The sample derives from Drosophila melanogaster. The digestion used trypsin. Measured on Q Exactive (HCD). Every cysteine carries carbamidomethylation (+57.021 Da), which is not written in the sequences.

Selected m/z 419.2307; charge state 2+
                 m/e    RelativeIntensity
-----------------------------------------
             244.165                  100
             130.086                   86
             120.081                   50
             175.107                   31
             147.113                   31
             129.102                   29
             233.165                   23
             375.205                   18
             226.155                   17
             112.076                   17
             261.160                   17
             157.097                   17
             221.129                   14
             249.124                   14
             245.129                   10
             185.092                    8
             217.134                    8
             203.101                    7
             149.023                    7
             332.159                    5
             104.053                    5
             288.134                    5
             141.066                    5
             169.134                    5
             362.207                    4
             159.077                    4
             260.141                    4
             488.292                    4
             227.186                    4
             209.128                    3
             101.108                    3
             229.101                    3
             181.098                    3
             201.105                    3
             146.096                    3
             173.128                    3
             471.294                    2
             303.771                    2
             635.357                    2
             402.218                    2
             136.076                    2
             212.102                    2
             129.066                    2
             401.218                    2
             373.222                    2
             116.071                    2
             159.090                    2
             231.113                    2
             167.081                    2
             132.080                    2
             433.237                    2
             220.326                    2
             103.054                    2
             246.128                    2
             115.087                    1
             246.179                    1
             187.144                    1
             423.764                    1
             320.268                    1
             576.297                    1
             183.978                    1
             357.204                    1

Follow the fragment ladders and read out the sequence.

The precursor ion at m/z 419.2307 carries charge 2+, so its neutral mass is 836.447 Da.

From a start of water plus a proton (19.018), the y ions read from the C-terminal end:
y1 147.113: +128.095 = K
y2 244.165: +97.052 = P
y3 375.205: +131.040 = M
y4 488.292: +113.087 = L/I
y5 635.357: +147.065 = F
From the last y ion to the whole peptide (MH+): 202.10 = tentatively A + M, or T + T, order unknown

Together the steps give {202.10}FLMPK, with each open stretch written as its mass. L is written for L/I.

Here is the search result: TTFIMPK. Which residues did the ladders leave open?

202.10 = TT (calculated 202.095)
The peptide's calculated mass is 836.447 Da.

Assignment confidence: very high
Marked peaks: 101.11 K immonium; 104.05 M immonium; 120.08 F immonium; 129.10 y1-H2O+; 130.09 y1-NH3+; 147.11 y1+; 175.11 a2+; 185.09 b2-H2O+; 201.11 internal MP-CO; 203.10 b2+; 221.13 internal TF-CO; 226.16 y2-H2O+; 229.10 internal MP; 231.11 internal TF-H2O; 233.17 internal FI-CO; 244.17 y2+; 249.12 internal TF; 261.16 internal FI; 332.16 b3-H2O+; 362.21 internal TFI; 375.21 y3+; 488.29 y4+; 635.36 y5+